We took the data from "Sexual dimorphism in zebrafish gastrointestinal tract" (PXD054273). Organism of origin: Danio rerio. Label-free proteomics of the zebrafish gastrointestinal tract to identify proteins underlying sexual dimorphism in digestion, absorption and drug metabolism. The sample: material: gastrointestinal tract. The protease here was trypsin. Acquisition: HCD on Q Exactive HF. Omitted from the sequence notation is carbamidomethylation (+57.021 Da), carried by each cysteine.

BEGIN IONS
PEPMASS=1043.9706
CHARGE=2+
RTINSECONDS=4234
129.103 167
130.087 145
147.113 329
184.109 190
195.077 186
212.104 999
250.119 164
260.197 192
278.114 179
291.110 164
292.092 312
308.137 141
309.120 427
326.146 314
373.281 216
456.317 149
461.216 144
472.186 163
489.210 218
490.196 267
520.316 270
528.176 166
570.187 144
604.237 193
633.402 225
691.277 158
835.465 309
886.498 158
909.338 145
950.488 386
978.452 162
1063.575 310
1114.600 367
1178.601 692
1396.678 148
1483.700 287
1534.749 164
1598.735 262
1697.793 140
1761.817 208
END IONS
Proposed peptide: NPNYDSW[+31.9898]DLDSDIM[+15.9949]LIK, 0.90
Molecular formula: C90H135N21O34S; Precursor mass error: +3.1 ppm; Matched intensity: 85%; Backbone bonds with an ion: 14 of 16; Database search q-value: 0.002; Order taken from the database: N1-P2, S11-D12
Identified fragments: y1-H2O at 129.103; y1-NH3 at 130.087; y1 at 147.113; a2 at 184.109; b2-NH3 at 195.077; b2 at 212.104; int NY-CO at 250.119; y2 at 260.197; int NY at 278.114; b3-H2O at 308.137; b3-NH3 at 309.120; b3 at 326.146; y3 at 373.281; y4-CH4SO at 456.317; a4 at 461.216; b4-NH3 at 472.186; b4 at 489.210; int PNYD at 490.196; y4 at 520.316; b5 at 604.237; y5 at 633.402; b6 at 691.277; y7 at 835.465; b7 at 909.338; y8 at 950.488; y9 at 1063.575; y10-CH4SO at 1114.600; y10 at 1178.601; y11 at 1396.678; y12 at 1483.700; y13 at 1598.735; y14-CH4SO at 1697.793